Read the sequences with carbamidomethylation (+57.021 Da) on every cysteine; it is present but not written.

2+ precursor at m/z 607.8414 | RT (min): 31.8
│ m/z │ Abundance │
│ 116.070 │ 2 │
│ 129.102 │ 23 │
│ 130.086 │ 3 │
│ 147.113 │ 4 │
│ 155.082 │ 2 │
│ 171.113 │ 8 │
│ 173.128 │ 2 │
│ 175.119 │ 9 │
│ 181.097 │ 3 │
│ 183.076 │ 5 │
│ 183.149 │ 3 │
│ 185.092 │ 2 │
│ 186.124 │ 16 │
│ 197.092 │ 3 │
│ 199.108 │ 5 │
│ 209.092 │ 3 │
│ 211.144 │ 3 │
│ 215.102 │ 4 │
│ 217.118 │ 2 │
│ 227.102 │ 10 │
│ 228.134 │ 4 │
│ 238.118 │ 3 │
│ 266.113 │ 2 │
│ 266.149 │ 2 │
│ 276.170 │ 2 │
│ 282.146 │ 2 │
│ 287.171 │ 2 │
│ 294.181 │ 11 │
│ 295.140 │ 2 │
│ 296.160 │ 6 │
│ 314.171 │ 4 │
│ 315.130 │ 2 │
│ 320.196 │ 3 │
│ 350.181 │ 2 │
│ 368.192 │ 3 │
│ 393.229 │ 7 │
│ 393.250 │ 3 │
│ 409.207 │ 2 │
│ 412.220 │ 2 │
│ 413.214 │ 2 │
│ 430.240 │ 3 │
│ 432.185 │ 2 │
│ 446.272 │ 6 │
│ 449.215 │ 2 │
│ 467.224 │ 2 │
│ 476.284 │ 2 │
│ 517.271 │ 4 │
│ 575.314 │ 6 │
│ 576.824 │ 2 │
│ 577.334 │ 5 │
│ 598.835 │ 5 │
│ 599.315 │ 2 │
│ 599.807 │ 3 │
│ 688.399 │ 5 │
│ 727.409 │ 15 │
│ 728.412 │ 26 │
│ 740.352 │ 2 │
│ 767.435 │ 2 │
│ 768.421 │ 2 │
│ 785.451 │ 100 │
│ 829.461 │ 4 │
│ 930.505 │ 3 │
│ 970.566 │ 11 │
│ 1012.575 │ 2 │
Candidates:
1. [+42.0106]-TTGKPIEASIR - confident, 99%
Share of listed intensity explained: 52%; Cleavages seen: 6 of 10; Source protein: Annexin A6 (ANXA6, P08133); Stretches of unproven order: T1-T2, G3-K4, A8-I10
Explained peaks: a(1) (116.070), y(1) (175.119), int(PI-CO) (183.149), int(GK) (186.124), int(PI) (211.144), a(2) (217.118), b(2)-H2O (227.102), int(TGK) (287.171), int(IEA-H2O) (296.160), int(IEA) (314.171), y(7)++ (393.229), b(4)-H2O (412.220), y(4) (446.272), y(5) (575.314), precursor-H2O++ (598.835), y(6) (688.399), y(7)-H2O (767.435), y(7)-NH3 (768.421), y(7) (785.451), y(9) (970.566)

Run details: Taxonomy: Homo sapiens. Digestion protease: trypsin. Fragmentation type: HCD.